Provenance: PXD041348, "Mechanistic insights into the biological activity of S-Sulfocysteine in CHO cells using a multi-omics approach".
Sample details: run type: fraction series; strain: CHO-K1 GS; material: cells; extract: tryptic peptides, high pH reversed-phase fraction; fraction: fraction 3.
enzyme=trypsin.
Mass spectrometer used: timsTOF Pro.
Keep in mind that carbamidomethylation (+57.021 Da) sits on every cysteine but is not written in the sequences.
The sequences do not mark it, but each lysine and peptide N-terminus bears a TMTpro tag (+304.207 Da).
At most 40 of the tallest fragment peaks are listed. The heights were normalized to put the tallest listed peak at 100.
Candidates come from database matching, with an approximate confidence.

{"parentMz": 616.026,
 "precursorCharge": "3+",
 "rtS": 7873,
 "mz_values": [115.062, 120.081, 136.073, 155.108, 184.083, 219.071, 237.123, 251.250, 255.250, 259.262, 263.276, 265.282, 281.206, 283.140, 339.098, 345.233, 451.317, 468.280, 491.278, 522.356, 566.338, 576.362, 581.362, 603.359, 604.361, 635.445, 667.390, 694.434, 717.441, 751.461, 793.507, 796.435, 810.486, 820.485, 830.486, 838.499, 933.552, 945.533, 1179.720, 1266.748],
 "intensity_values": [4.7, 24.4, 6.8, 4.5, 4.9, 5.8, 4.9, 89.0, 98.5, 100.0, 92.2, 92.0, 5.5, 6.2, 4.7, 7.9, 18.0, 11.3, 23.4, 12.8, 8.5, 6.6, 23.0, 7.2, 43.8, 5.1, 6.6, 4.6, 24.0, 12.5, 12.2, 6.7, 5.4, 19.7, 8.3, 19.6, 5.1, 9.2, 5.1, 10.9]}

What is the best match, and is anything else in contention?
YILGSIVESEK
Assignment confidence: 0.90
Runners-up: -

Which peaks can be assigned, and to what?
b2 (581.362), b5-H2O (820.485), b5 (838.499), y1 (451.317), b4 (751.461), b1 (468.280), b9 (1266.748), imm(Y) (136.073), y4 (796.435), y3 (667.390), b3 (694.434)

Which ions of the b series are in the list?
b1, b2, b3, b4, b5 and b9.

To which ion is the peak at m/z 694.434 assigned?
For m/z 694.434, the assignment is b3: the first 3 residues (YIL), charge 1+.